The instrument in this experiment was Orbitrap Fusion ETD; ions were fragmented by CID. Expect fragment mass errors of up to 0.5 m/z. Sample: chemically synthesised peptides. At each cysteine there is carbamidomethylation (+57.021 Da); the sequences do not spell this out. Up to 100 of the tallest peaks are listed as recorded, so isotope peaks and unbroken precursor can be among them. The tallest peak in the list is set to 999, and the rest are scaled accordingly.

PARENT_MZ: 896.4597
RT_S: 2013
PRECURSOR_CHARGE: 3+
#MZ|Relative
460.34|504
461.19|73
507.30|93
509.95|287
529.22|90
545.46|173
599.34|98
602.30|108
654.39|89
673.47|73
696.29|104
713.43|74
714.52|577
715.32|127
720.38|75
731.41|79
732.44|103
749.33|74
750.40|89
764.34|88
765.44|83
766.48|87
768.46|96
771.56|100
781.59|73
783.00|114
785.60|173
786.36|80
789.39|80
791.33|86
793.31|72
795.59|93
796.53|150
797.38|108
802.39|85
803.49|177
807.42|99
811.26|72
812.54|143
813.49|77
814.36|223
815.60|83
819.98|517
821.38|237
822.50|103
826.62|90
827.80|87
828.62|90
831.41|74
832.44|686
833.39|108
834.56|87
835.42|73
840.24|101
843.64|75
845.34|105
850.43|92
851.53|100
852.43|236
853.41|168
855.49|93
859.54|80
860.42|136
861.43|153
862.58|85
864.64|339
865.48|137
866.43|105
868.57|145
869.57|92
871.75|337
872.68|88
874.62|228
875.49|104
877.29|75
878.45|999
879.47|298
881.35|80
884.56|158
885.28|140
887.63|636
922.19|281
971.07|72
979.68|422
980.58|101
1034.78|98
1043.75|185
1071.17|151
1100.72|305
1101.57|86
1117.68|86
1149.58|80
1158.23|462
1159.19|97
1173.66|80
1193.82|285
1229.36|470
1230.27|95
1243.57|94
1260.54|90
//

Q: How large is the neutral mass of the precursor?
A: 2686.357 Da, found by subtracting 1.00728 from the m/z and multiplying the difference by 3.

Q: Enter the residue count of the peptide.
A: Number of residues: 25.

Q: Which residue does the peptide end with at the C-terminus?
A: It is arginine (R).

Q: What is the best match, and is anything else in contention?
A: {"MVAADNQDTSNLPQLAVPAPRVSHR": "very strong"}

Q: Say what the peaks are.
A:
mz,ion
714.52,y13++
819.98,y23+++
460.34,y8++
1229.36,y23++
1158.23,y21++
979.68,y18++
871.75,y16++
1100.72,y20++
1193.82,y22++
922.19,y17++
1043.75,y19++
885.28,b17++
602.30,b6
845.34,b8
1260.54,b12
654.39,y5
713.43,b7-NH3

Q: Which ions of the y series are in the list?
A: y5, y8, y13, y16, y17, y18, y19, y20, y21, y22 and y23.